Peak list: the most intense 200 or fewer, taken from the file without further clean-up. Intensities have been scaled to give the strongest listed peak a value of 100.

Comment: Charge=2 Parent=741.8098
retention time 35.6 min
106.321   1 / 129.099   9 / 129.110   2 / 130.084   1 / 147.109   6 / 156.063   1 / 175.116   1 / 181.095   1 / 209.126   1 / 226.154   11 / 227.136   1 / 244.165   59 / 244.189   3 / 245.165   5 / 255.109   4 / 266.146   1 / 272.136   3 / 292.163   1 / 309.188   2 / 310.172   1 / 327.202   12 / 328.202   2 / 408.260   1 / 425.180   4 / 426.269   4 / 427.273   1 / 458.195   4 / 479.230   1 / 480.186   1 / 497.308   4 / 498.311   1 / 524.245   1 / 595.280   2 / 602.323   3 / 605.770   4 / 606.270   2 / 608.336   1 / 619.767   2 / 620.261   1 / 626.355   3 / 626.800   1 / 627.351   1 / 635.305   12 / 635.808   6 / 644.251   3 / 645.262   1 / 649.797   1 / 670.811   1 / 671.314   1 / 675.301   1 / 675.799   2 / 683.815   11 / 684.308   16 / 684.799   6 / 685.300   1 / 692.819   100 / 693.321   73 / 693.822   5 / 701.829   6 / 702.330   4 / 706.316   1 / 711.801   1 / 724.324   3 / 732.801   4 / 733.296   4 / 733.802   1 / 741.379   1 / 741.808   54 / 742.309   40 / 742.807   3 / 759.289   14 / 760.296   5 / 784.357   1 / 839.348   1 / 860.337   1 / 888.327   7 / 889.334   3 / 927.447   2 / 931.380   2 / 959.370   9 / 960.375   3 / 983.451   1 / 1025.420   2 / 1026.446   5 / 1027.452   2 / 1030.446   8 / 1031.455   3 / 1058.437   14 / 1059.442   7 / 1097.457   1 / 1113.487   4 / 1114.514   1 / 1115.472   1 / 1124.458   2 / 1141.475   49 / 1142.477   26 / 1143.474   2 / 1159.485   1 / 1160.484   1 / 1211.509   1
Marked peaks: 244.165 is y2 | 425.180 is y3 | 524.245 is y4 | 595.280 is y5 | 724.324 is y6 | 839.348 is y7 | 1025.420 is y9 | 684.308 is y12(2+) | 272.136 is b2 | 458.195 is b4 | 644.251 is b6 | 759.289 is b7 | 888.327 is b8 | 959.370 is b9 | 480.186 is b9(2+) | 1058.437 is b10 | 130.084 is y1-NH3 | 226.154 is y2-H2O | 227.136 is y2-NH3 | 327.202 is y3-H3PO4 | 426.269 is y4-H3PO4 | 497.308 is y5-H3PO4 | 626.355 is y6-H3PO4 | 706.316 is y6-H2O | 927.447 is y9-H3PO4 | 1113.487 is y11-H3PO4 | 635.305 is y12-H3PO4(2+) | 675.301 is y12-H2O(2+) | 255.109 is b2-NH3 | 1141.475 is b11-H3PO4 | 619.767 is b12-H3PO4(2+) | 860.337 is a8 | 931.380 is a9 | 1030.446 is a10 | 692.819 is parent-H3PO4(2+) | 732.801 is parent-H2O(2+) | 733.296 is parent-NH3(2+) | 741.808 is parent(2+) | 328.202 is y3-H3PO4 M+1 | 427.273 is y4-H3PO4 M+1 | 498.311 is y5-H3PO4 M+1 | 635.808 is y12-H3PO4(2+) M+1 | 693.321 is parent-H3PO4(2+) M+1 | 693.822 is parent-H3PO4(2+) M+2 | 733.802 is parent-NH3(2+) M+1 | 742.309 is parent(2+) M+1 | 742.807 is parent(2+) M+2 | 760.296 is b7 M+1 | 889.334 is b8 M+1 | 960.375 is b9 M+1 | 1031.455 is a10 M+1 | 1059.442 is b10 M+1 | 1142.477 is b11-H3PO4 M+1 | 1143.474 is b11-H3PO4 M+2
Peptide candidates:
1. DRGEGEDEAVT(ph)PK	99%
PTMs: phosphorylation on T11
Molecular formula: C56H92N17O28P
Theoretical neutral mass: 1481.6035 Da
Share of listed intensity explained: 86%
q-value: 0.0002
Precursor neutral mass: 1481.605 Da

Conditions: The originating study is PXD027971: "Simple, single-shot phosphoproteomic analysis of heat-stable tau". Organisms in this study: Macaca mulatta and Rattus norvegicus. Sample conditions: material: dorsolateral prefrontal cortex; time: 25.3 years of age; age group: aged; extract: heat-stable fraction, TiO2 phosphopeptide enrichment. Digestion of the proteins employed trypsin. The instrument used was Q Exactive.